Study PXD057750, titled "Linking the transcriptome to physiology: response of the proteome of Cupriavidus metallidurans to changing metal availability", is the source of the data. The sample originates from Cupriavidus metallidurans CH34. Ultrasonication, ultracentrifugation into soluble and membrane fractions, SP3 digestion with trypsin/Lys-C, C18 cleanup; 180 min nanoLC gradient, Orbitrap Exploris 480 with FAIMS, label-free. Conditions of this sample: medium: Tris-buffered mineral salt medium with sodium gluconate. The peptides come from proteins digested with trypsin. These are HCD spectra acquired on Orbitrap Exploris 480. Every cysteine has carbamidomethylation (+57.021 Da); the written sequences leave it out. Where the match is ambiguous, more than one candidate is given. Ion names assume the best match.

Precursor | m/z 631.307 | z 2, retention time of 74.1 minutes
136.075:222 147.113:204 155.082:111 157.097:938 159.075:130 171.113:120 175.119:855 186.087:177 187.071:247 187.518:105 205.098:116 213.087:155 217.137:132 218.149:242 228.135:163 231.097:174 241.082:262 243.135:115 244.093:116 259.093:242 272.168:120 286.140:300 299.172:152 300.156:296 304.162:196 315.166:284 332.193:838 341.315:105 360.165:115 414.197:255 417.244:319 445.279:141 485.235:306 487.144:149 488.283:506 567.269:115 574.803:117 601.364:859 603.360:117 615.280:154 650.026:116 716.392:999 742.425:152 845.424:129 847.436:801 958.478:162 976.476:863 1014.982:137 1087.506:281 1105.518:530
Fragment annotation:
175.119 → y1
304.162 → y2
417.244 → y3
488.283 → y4
601.364 → y5
716.392 → y6
847.436 → y7
976.476 → y8
1105.518 → y9
157.097 → b2
286.140 → b3
1087.506 → b10
958.478 → y8-18
231.097 → internal EE-28
241.082 → internal EE-18
243.135 → internal LE
259.093 → internal EE
300.156 → internal DLA
Putative peptide: GVEEMDLALER
Reliability: 0.99
Formula: C52H88N14O20S
Matched intensity: 60%
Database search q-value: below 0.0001
Source protein: AAA+ ATPase domain-containing protein (Rmet_2668, Q1LJY5)
Organism: Cupriavidus metallidurans